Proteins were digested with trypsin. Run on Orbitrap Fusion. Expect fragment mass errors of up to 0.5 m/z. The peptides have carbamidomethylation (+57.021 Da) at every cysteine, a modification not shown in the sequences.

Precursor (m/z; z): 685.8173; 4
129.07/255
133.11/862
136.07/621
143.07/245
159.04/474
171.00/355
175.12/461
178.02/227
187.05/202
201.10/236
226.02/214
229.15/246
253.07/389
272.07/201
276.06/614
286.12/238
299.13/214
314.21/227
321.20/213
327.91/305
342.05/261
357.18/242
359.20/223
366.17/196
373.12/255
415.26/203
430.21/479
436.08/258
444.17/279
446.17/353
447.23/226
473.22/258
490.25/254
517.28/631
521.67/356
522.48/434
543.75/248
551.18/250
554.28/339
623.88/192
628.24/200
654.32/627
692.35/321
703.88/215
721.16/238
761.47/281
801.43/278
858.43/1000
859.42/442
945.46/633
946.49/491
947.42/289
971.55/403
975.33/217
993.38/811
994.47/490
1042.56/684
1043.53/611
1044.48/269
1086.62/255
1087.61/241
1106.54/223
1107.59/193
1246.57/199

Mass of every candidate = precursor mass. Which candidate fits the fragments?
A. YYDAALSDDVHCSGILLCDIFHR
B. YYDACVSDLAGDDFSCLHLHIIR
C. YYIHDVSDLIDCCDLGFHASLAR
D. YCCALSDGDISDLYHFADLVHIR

C fits best. b and y ions matched to peaks: 7 for A, 5 for B, 21 for C and 9 for D.

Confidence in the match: 0.99
Fragment matches: 136.07 is imm Y | 175.12 is y_1 | 229.15 is y_2-NH3 | 299.13 is a_2 | 327.91 is y_6^2+ | 359.20 is y_3 | 446.17 is y_4 | 517.28 is y_5 | 543.75 is y_10^2+ | 623.88 is y_11^2+ | 654.32 is y_6 | 692.35 is b_5 | 703.88 is y_12^2+ | 761.47 is y_13^2+ | 801.43 is y_7 | 858.43 is y_8 | 859.42 is y_8 iso1 | 971.55 is y_9 | 975.33 is y_17^2+ or b_8-H2O | 993.38 is b_8 | 994.47 is b_8 iso1 | 1086.62 is y_10 | 1106.54 is b_9 | 1107.59 is b_9 iso1 | 1246.57 is y_11